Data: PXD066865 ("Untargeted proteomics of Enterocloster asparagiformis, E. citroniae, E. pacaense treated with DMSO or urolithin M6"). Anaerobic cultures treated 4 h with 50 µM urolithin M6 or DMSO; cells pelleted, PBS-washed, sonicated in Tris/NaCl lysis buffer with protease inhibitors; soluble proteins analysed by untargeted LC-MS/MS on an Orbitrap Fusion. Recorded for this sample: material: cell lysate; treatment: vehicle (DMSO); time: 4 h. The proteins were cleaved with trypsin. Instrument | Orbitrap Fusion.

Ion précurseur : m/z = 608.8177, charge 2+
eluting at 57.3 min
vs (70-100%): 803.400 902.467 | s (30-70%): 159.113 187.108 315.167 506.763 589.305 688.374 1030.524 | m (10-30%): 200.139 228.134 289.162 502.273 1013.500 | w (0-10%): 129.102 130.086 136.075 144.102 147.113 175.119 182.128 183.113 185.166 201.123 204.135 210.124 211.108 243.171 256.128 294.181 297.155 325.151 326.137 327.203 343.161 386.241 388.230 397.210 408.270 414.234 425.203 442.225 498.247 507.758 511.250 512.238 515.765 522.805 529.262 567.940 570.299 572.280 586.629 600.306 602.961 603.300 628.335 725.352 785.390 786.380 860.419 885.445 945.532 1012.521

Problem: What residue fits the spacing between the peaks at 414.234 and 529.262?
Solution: The separation is 115.028, consistent with aspartate (D) at residue mass 115.027.

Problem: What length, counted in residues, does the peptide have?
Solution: A total of 11 residues.

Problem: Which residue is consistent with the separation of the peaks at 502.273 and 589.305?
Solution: The gap amounts to 87.032; the matching residue is serine (S) at residue mass 87.032.

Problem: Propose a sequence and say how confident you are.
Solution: SVQVDVSNVNR (99%)

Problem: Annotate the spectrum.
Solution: 175.119 (y1+); 289.162 (y2+); 388.230 (y3+); 502.273 (y4+); 589.305 (y5+); 688.374 (y6+); 803.400 (y7+); 902.467 (y8+); 1030.524 (y9+); 515.765 (y9++); 187.108 (b2+); 315.167 (b3+); 414.234 (b4+); 529.262 (b5+); 628.335 (b6+); 572.280 (y5-NH3+); 785.390 (y7-H2O+); 786.380 (y7-NH3+); 885.445 (y8-NH3+); 1012.521 (y9-H2O+); 1013.500 (y9-NH3+); 506.763 (y9-H2O++); 297.155 (b3-H2O+); 397.210 (b4-NH3+); 511.250 (b5-H2O+); 512.238 (b5-NH3+); 159.113 (a2+); 386.241 (a4+); 600.306 (parent-NH3++); 200.139 (internal VQ-CO); 228.134 (internal VQ); 327.203 (internal VQV); 343.161 (internal QVD)

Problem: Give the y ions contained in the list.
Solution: y1, y2, y3, y4, y5, y6, y7, y8 and y9.

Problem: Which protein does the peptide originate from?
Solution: Glutamate synthase (Ferredoxin) (gltB, A0A3E2VDB1, Enterocloster citroniae), residues 1251 to 1261; number of other genes with the same peptide: 1.